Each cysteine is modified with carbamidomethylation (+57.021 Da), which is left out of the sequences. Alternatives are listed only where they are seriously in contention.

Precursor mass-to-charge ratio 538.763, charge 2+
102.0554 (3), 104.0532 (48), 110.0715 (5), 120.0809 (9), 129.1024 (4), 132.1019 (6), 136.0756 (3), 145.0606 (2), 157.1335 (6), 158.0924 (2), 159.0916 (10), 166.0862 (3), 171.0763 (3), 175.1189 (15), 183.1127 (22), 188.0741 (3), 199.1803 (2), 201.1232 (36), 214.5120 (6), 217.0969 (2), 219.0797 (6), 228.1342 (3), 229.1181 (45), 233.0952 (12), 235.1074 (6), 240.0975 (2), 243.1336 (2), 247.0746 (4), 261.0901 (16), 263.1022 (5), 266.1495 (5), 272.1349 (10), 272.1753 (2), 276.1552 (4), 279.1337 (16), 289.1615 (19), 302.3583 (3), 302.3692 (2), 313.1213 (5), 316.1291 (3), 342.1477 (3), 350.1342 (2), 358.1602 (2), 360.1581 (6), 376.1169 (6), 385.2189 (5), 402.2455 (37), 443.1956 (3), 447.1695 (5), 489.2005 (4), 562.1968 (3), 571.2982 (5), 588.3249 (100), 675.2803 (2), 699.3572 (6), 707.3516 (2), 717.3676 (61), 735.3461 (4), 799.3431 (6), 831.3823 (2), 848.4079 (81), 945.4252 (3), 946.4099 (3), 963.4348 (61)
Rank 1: LDMEWINR
ID confidence: 0.99
Elemental formula: C47H73N13O14S | Theoretical neutral mass: 1075.5121 Da | Intensity explained: 81% | Cleavages seen: 7 of 7
Peaks accounted for: {"102.0554": "imm(E)", "104.0532": "imm(M)", "158.0924": "y1-NH3", "159.0916": "imm(W)", "175.1189": "y1", "201.1232": "a2", "219.0797": "int. DM-CO", "228.1342": "int. IN", "229.1181": "b2", "233.0952": "int. ME-CO", "247.0746": "int. DM", "261.0901": "int. ME", "272.1349": "y2-NH3", "289.1615": "y2", "316.1291": "int. EW", "342.1477": "b3-H2O", "360.1581": "b3", "376.1169": "int. DME", "385.2189": "y3-NH3", "402.2455": "y3", "447.1695": "int. MEW", "489.2005": "b4", "562.1968": "int. DMEW", "571.2982": "y4-NH3", "588.3249": "y4", "675.2803": "b5", "699.3572": "y5-H2O", "717.3676": "y5", "831.3823": "y6-NH3", "848.4079": "y6", "945.4252": "y7-H2O", "946.4099": "y7-NH3", "963.4348": "y7"}

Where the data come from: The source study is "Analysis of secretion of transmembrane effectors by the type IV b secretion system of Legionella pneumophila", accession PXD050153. The sample analysed here came from Legionella pneumophila. The digesting enzyme was trypsin. Tandem mass spectra were obtained on Q Exactive by means of HCD fragmentation.